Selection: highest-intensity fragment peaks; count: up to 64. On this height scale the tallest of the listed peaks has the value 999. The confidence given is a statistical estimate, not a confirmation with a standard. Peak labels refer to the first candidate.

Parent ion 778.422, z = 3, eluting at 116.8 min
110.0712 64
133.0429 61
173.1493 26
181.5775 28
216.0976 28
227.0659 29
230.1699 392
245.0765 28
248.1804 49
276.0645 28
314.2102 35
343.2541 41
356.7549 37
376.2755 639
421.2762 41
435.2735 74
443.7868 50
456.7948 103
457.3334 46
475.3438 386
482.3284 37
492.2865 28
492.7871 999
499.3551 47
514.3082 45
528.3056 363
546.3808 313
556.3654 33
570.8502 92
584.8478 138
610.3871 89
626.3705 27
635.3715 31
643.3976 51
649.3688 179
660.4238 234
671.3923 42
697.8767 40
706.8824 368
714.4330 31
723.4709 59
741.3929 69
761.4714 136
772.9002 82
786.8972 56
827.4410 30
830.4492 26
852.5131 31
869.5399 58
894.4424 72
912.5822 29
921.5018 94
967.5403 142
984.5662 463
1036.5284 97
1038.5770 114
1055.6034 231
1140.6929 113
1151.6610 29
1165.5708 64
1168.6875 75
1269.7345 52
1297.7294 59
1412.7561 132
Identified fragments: {"133.04": "imm C(cam)", "216.10": "int TN", "227.07": "int ED-H2O", "230.17": "intact tag", "245.08": "int ED", "276.06": "int DC[Carbamidomethyl]", "314.21": "b3++", "343.25": "b1+", "376.28": "y1+", "435.27": "b5++", "457.33": "y2-H2O+", "475.34": "y2+", "482.33": "b2-NH3+", "492.79": "b6++", "499.36": "b2+", "528.31": "b7++", "546.38": "y3+", "584.85": "b8++", "610.39": "b3-NH3+", "643.40": "y4-NH3+", "649.37": "b9++", "660.42": "y4+", "697.88": "b10-H2O++", "706.88": "b10++", "723.47": "b4-NH3+", "761.47": "y5+", "786.90": "b11++", "852.51": "b5-NH3+", "869.54": "b5+", "894.44": "b13++", "921.50": "y6+", "967.54": "b6-NH3+", "984.57": "b6+", "1036.53": "y7+", "1038.58": "b7-NH3+", "1055.60": "b7+", "1140.69": "a8+", "1151.66": "b8-NH3+", "1165.57": "y8+", "1168.69": "b8+", "1269.73": "a9+", "1297.73": "b9+", "1412.76": "b10+"}
Rank 1: [TMT6plex]-LRQLEDAIEDC[Carbamidomethyl]TNAVK[TMT6plex], 99%
Modified residues: a TMT 6/10/11-plex tag on the N-terminus, carbamidomethylation on C11 and a TMT 6/10/11-plex tag on K16
Formula: C93[13C]8H171N25[15N]2O33S
Calculated mass: 2332.2462 Da
Intensity explained: 87%
Backbone bonds with an ion: 14 of 15
Protein: DnaJ homolog subfamily C member 7 (Dnajc7, Q9QYI3)
Protein positions: 307-322
Neutral mass: 2332.244 Da

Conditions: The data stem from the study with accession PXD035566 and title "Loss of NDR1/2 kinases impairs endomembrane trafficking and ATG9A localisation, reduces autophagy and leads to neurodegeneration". The sample under study is from Mus musculus. Sample details: strain: C57BL/6J background; material: hippocampus; time: postnatal day 20; extract: total proteome (phospho-enrichment flow-through), high-pH reversed-phase fraction; tmt mix: 5 control and 5 Ndr1/2 double knockout hippocampi; fraction: high-pH fraction 4. Protease: trypsin. Acquisition: HCD on Orbitrap Eclipse.